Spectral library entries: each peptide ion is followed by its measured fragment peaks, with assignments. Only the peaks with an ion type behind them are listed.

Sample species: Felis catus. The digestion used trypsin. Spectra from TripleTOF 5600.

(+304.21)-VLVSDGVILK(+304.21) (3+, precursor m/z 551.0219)
451.315;1000 "y1"
404.280;782 "b1"
517.363;766 "b2"
875.510;468 "b6"
564.401;438 "y2"
616.422;291 "b3"
305.213;250 "intact tag"
818.489;132 "b5"
974.584;123 "b7"
129.102;104 "int GV-CO"
376.284;93 "a1"
677.487;81 "y3"
260.089;63 "int SDG"
203.066;56 "int SD"
489.363;50 "a2"
157.098;46 "int GV"
800.487;32 "b5-H2O"
Match probability: 99%

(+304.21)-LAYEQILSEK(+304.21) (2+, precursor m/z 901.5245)
1802.044;1000 "precursor"
418.296;254 "b1"
451.314;200 "y1"
136.076;150 "imm Y"
305.211;104 "intact tag"
909.490;102 "b5"
489.333;97 "b2"
667.394;78 "y3"
1022.592;75 "b6"
101.072;68 "imm Q"
780.485;68 "y4"
1313.732;67 "y8"
1021.621;57 "y6"
1135.681;56 "b7"
1150.668;46 "y7"
652.388;44 "b3"
781.433;44 "b4"
390.302;38 "a1"
Match probability: 99%

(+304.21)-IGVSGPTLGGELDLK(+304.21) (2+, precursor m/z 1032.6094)
2064.212;1000 "precursor"
418.294;206 "b1"
475.313;121 "b2"
574.393;119 "b3"
564.411;110 "y2"
451.313;81 "y1"
1035.608;55 "y7"
1490.818;47 "y12"
1403.802;46 "y11"
390.305;45 "a1"
1346.801;44 "y10"
661.430;42 "b4"
546.400;33 "a3"
718.451;30 "b5"
916.541;30 "b7"
1029.626;24 "b8"
1385.798;24 "b12"
792.506;19 "y4"
679.429;17 "y3"
700.418;17 "b5-H2O"
244.093;16 "int GGE"
978.596;16 "y6"
Match probability: 99%

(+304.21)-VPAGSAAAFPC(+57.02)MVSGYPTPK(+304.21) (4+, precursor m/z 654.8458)
404.276;1000 "b1"
451.311;643 "y1"
136.076;572 "imm Y"
746.471;311 "y4"
929.530;269 "b8"
389.130;198 "int PC(+57.02)M"
548.370;192 "y2"
769.448;189 "b6-H2O"
1076.607;179 "b9"
698.422;164 "b5-H2O"
787.463;150 "b6"
716.413;147 "b5"
488.202;137 "int PC(+57.02)MV"
572.373;97 "b3"
629.391;92 "b4"
858.497;81 "b7"
376.282;79 "a1"
104.054;71 "imm M"
226.120;58 "int PAG"
Match probability: 99%